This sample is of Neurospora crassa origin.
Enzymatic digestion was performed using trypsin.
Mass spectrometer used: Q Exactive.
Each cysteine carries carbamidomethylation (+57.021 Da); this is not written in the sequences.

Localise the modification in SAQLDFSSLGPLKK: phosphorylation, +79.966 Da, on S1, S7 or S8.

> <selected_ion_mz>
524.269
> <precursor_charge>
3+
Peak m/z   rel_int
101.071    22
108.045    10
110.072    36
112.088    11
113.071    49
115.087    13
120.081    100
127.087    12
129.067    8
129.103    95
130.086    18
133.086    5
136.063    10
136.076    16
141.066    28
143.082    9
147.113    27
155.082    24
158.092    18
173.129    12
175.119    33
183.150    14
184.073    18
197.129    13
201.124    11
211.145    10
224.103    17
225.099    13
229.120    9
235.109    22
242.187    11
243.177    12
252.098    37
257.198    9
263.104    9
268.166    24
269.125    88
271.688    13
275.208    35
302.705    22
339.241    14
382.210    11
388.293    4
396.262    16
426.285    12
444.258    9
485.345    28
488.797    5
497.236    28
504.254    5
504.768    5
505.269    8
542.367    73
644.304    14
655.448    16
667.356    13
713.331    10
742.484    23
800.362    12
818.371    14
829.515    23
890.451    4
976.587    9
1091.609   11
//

Looking at y8 at 829.515, y9 at 976.587 and y10 at 1091.609, the match is with S1, not with S7. A fit to y7 at 742.484, y8 at 829.515 and y10 at 1091.609 is obtained with S1 and not with S8. The peptide is S[+79.9663]AQLDFSSLGPLKK, with the modification on S1.

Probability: 99%
Assigned peaks:
Imm-F	120.081
y1-18	129.103
b3-98	269.125
y5	542.367
y2	275.208
y4	485.345
b5-98	497.236
b2-98	141.066
y1	147.113
int. GP	155.082
int. LGP	268.166
y8	829.515
y7	742.484
int. FS	235.109
Imm-Q	101.071
y1-17	130.086
y6	655.448
int. GPLK	396.262
int. PL-28	183.150
int. PLK	339.241
b6-98	644.304
b8-98	818.371
y5^2	271.688
int. SL-28	173.129
y4^2	243.177
int. GP-28	127.087
b4-98	382.210
y10	1091.609
int. SL	201.124
int. LK	242.187
int. PL	211.145
y2-18	257.198
y9	976.587
int. LD	229.120
int. DF	263.104
y9^2	488.797
y3	388.293